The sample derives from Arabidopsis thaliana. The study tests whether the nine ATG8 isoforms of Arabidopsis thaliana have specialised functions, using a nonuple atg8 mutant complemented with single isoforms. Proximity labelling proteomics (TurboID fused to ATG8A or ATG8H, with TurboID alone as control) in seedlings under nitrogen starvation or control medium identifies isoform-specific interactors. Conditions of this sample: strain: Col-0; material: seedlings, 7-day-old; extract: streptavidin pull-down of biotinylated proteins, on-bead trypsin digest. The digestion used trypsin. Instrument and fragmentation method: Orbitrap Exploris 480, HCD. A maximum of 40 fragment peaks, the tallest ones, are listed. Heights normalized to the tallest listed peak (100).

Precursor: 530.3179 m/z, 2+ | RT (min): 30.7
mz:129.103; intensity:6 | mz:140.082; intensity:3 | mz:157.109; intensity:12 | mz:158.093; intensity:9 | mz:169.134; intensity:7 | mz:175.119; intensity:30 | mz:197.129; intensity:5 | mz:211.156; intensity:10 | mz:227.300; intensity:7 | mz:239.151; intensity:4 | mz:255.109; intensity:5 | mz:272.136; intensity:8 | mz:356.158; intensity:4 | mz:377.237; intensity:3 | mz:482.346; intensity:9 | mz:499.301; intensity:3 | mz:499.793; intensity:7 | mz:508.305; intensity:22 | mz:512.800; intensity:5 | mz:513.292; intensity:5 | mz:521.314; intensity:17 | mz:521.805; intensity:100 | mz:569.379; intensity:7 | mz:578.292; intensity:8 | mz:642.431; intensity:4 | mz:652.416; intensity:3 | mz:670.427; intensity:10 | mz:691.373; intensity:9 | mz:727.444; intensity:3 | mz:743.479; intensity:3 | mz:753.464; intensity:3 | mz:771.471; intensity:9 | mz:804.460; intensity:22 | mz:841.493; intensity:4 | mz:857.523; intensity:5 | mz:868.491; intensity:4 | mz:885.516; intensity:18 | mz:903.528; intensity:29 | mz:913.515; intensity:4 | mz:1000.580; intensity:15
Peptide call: RVLLSTTNR - 99%
Backbone bonds with an ion: 8 of 8 | Neutral mass: 1058.621 Da | Order not shown by the fragments: none
Fragment ions: p-NH3++ 521.805; y1+ 175.119; y8+ 903.528; y7+ 804.460; b8+ 885.516; p-H2O++ 521.314; y1-H2O+ 157.109; b6+ 670.427; y6+ 691.373; b7+ 771.471; y1-NH3+ 158.093; b4+ 482.346; y2-NH3+ 272.136; y5+ 578.292; b5+ 569.379; a8+ 857.523; b2-NH3+ 239.151; a6+ 642.431; b8-NH3+ 868.491; b7-H2O++ 377.237; a7+ 743.479; b6-H2O+ 652.416; b7-H2O+ 753.464